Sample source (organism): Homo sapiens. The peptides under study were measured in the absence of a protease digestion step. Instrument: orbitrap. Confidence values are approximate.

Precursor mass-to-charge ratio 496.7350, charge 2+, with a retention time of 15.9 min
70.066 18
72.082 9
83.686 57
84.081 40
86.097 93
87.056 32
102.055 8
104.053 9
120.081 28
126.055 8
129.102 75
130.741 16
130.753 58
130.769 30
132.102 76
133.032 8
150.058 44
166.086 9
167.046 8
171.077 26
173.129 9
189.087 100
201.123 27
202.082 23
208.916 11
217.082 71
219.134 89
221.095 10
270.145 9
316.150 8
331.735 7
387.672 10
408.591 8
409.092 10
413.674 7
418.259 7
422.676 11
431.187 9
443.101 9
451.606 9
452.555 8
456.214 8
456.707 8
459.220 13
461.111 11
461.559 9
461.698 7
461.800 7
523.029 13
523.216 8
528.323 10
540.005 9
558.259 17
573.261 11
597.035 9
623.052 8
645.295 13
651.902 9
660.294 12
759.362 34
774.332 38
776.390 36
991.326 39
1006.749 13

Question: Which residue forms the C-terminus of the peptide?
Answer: Leucine or isoleucine, symbol L/I.

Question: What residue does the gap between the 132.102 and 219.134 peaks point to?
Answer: The spacing of 87.032 matches serine (S), whose residue mass is 87.032.

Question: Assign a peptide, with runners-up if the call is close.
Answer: SEKNNSNSL
Estimated confidence: 99%

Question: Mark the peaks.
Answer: {"84.081": "immonium K-NH3", "86.097": "immonium L/I", "87.056": "immonium N", "102.055": "immonium E", "132.102": "y1", "189.087": "a2", "201.123": "y2-H2O", "202.082": "NS internal", "217.082": "b2", "219.134": "y2", "316.150": "y3-NH3", "387.672": "b7++", "422.676": "b8-NH3++", "431.187": "b8++", "459.220": "b4", "573.261": "b5", "660.294": "b6", "759.362": "y7-NH3", "774.332": "b7", "776.390": "y7"}

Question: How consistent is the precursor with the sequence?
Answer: m/z calculated: 496.7358. Resulting error: -1.6 ppm.

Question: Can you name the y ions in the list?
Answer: y1, y2 and y7.